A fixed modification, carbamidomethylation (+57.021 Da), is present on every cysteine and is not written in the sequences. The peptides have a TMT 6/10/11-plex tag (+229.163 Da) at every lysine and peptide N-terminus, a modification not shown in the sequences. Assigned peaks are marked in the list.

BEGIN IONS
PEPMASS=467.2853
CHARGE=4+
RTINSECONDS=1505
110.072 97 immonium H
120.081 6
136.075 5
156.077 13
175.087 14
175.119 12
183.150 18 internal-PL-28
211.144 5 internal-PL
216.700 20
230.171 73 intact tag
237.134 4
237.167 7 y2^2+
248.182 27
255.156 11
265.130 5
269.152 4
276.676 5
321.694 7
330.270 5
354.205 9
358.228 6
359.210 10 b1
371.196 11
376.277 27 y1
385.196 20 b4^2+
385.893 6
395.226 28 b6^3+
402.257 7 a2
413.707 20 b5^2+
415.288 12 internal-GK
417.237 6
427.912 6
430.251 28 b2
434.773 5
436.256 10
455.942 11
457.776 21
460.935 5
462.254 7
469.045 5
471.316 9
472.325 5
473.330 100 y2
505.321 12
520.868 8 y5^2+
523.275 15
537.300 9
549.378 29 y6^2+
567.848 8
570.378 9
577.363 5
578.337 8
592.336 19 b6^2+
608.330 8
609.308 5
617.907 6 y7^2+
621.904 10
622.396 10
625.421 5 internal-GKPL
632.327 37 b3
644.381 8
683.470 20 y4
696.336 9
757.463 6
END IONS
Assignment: EAW(ox)HGKPLPK (fairly high, 90%)
Modifications: oxidation on W3
Theoretical neutral mass: 1865.1132 Da
Share of listed intensity explained: 60%
Bond coverage: 8 of 9
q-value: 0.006
Protein match: Transketolase (Tkt, P50137)
Neutral mass: 1865.112 Da
Order taken from the database: P7-L8

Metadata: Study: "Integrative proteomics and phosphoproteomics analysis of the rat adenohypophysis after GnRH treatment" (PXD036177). The analysed material came from Rattus norvegicus. The sample: material: adenohypophysis; multiplexed conditions: negative control and GnRH (gonadorelin) treated. The enzyme used for digestion was trypsin. The fragmentation method was HCD, and the measurements were made on Q Exactive HF.